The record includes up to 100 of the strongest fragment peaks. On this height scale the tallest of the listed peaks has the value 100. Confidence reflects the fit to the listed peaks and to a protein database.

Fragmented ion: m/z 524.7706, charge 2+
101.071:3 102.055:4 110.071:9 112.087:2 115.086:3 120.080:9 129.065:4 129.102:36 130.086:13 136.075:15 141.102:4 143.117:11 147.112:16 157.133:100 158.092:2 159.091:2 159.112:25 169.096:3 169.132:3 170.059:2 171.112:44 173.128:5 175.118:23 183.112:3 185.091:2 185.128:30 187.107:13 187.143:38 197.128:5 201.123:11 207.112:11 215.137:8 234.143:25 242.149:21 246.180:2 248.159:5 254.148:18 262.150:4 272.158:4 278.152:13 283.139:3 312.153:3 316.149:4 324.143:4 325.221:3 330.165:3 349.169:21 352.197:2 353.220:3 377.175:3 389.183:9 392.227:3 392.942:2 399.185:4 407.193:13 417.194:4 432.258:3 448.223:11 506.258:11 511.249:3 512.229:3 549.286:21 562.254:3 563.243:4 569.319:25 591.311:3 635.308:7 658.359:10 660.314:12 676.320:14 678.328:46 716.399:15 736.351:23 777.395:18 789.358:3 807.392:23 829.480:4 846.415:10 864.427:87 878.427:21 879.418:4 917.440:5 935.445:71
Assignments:
- 147.112: y1 +K
- 278.152: y2 +M
- 407.193: y3 +E
- 506.258: y4 +V
- 635.308: y5 +E
- 736.351: y6 +T
- 807.392: y7 +A
- 878.427: y8 +A
- 935.445: y9 +G
- 171.112: b2 +IG
- 242.149: b3 +A
- 129.102: y1-H2O
- 130.086: y1-NH3
- 389.183: y3-H2O
- 917.440: y9-H2O
- 143.117: a2
- 312.153: internal TEV-H2O
- 330.165: internal TEV
- 102.055: Imm-E
Putative peptide: IGAATEVEMK
Est. probability: 99%
Molecular formula: C44H77N11O16S
Calculated monoisotopic mass: 1047.5270 Da
Precursor mass error: -0.4 ppm
Explained intensity: 32%
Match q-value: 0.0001
Protein: Chaperonin GroEL 2 (groEL2, Q9KLC6)
Protein's organism: Vibrio cholerae
Observed mass: 1047.527 Da
Order taken from the database: none

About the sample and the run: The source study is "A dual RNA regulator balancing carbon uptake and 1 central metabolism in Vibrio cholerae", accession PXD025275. Sample: Vibrio cholerae O1 biovar El Tor str. N16961. Recorded for this sample: material: cell lysate immunoprecipitate; genotype: wild type with SPA-tagged vcdP over-expression plasmid; treatment: anti-FLAG pull-down; medium: LB; time: mid-log phase. Protein cleavage by trypsin. MS instrument: Q Exactive Plus | fragmentation: HCD.